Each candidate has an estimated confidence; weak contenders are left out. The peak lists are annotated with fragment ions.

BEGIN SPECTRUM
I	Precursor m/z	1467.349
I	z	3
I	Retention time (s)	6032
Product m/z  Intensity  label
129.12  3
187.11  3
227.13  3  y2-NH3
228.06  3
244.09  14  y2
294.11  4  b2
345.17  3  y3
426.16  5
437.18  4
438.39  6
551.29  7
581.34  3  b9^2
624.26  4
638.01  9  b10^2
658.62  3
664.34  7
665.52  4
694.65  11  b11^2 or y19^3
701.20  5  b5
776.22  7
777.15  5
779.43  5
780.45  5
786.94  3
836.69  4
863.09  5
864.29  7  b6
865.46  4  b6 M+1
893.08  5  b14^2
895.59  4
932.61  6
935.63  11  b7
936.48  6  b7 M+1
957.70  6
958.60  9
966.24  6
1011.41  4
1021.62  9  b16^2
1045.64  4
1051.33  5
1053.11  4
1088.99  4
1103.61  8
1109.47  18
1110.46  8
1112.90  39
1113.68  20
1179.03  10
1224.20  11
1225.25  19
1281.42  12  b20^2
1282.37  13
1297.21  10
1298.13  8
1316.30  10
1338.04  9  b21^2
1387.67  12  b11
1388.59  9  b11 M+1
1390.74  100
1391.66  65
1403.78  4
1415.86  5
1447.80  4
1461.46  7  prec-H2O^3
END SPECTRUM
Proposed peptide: RHPYFYAPELLYYAEQYNEILTQCCAEADKESCLTPK - 0.99
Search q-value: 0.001 | From protein: Albumin (Alb, P07724) | Location: 169-205 | Precursor neutral mass: 4399.025 Da | Order not shown by the fragments: R1-H2, P3-F5, P8-E9, Y12-A14, E15-Q16, Y17-I20, T22-L34, P36-K37

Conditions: The sample analysed here came from Mus musculus. Conditions of this sample: strain: TX1072 female embryonic stem cell line or derived clone; material: embryonic stem cell nuclear extract; extract: anti-FLAG immunoprecipitation, on-bead digest. Enzyme used for proteolysis: trypsin. Spectra were acquired by HCD fragmentation; the instrument was Orbitrap Fusion. MS2 resolution: low (0.5 m/z tolerance).